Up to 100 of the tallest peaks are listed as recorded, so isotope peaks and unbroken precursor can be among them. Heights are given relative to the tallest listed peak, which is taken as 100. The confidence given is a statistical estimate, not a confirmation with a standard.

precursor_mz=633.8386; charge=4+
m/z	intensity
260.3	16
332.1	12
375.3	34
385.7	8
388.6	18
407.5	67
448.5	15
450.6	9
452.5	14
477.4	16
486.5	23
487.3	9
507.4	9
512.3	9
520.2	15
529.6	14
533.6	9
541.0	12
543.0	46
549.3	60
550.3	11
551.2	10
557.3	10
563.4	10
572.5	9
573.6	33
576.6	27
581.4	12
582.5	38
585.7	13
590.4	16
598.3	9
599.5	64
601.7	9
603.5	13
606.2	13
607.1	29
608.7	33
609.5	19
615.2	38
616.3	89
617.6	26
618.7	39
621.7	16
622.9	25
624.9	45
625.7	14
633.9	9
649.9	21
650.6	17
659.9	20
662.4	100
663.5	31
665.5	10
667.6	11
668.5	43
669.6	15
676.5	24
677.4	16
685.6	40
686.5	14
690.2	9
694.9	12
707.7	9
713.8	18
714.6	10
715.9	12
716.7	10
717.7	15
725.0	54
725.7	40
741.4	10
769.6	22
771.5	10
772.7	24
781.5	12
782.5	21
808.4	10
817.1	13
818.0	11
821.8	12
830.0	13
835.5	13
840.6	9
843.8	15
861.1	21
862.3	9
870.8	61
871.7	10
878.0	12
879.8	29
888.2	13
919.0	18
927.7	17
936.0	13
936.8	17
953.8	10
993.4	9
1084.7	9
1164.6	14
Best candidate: LKDDEIVSAIITAGEDSILTATEK
Probability: 99%
Mods: none
Chemical formula: C109H186N26O42
Mass error: +1.4 ppm
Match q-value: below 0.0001
Order not shown by the fragments: L1-V7, E15-S17, T20-K24
Assignments: 549.3 -> y5 | 662.4 -> y6 | 582.5 -> y11(2+) | 668.5 -> y13(2+) | 725.0 -> y14(2+) | 781.5 -> y15(2+) | 817.1 -> y16(2+) | 407.5 -> b7(2+) | 1084.7 -> b10 | 543.0 -> b10(2+) | 599.5 -> b11(2+) | 649.9 -> b12(2+) | 685.6 -> b13(2+) | 713.8 -> b14(2+) | 879.8 -> b17(2+) | 936.0 -> b18(2+) | 550.3 -> y5 isotope | 663.5 -> y6 isotope

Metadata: The study's record names Bathymodiolus thermophilus and Bathymodiolus azoricus. Conditions of this sample: material: gill tissue. Enzyme: trypsin. The fragment scans are low resolution (about ±0.5 m/z).